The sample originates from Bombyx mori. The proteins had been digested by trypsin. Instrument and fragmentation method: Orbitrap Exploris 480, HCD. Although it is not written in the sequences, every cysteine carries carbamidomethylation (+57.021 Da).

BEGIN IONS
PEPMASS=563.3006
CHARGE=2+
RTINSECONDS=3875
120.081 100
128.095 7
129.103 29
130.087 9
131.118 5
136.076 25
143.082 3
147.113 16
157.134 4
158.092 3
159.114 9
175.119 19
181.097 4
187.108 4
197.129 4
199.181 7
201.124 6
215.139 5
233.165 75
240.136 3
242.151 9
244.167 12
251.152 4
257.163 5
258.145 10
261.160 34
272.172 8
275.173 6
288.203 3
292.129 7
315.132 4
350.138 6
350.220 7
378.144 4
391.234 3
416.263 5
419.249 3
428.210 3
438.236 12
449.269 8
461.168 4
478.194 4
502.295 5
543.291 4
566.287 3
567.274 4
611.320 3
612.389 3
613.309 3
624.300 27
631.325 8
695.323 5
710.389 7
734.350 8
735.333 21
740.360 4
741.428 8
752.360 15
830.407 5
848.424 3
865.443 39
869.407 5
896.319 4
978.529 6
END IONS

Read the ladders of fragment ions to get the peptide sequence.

The precursor sits at m/z 563.3006 with charge 2+, so the neutral mass is 1124.587 Da.

With water plus a proton (19.018) as the starting point, the y ladder from the C-terminus reads:
y1 147.113: +128.095 = K
y2 275.173: +128.060 = Q
y3 438.236: +163.063 = Y
y4 567.274: +129.038 = E
y5 624.300: +57.026 = G
y6 752.360: +128.060 = Q
y7 865.443: +113.083 = L/I
y8 978.529: +113.086 = L/I
Final y -> MH+: 147.06 = F

The match is the peptide FLLQGEYQK. Its calculated mass is 1124.587 Da. The mass differences alone cannot distinguish L from I.

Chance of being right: 0.99
Fragment matches:
120.081: F immonium
129.103: y1-H2O
130.087: y1-NH3
136.076: Y immonium
147.113: y1
233.165: a2
242.151: int(LQ)
257.163: y2-H2O
258.145: y2-NH3
261.160: b2
275.173: y2
292.129: int(YQ)
315.132: int(QGE)
350.138: int(GEY)
438.236: y3
478.194: int(QGEY)
567.274: y4
624.300: y5
734.350: y6-H2O
735.333: y6-NH3
752.360: y6
848.424: y7-NH3
865.443: y7
978.529: y8
Likely also present: AAIEEGYFPK [z=2] - b2 143.082, y2 244.167, y3 391.234, y5 611.320, y6 740.360, y7 869.407